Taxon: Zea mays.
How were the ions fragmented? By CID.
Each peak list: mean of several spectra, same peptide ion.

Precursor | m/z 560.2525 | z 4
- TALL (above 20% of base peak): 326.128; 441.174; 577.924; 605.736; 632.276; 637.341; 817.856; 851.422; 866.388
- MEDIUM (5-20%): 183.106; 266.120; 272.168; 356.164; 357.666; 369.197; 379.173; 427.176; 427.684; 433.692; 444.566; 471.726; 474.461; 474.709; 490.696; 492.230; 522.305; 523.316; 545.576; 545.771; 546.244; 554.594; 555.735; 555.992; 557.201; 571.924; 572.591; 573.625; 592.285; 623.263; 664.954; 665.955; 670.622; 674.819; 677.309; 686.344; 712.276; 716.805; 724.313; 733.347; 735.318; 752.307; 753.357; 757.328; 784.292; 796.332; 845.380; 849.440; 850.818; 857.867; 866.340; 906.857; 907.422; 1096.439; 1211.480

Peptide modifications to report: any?
No.

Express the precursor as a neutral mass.
The neutral mass is 2236.981 Da, from (m/z − 1.00728) × 4.

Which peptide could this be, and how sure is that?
{"EVDYPMDRDHEVDDIHPR": "confident, 99%"}

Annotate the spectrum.
y14+++ 577.924
y14++ 866.388
y5+ 637.341
y7+ 851.422
y13++ 817.856
b3-H2O+ 326.128
y15+++ 632.276
y13+++ 545.576
y2+ 272.168
PMDRDH internal 752.307
y15++++ iso1 474.709
y16+++ 670.622
y4+ 522.305
precursor-NH3++++ 555.992
y4+ iso1 523.316
y14-NH3++ 857.867
y15++++ 474.461
precursor-H2O++++ 555.735
b15-NH3++ 906.857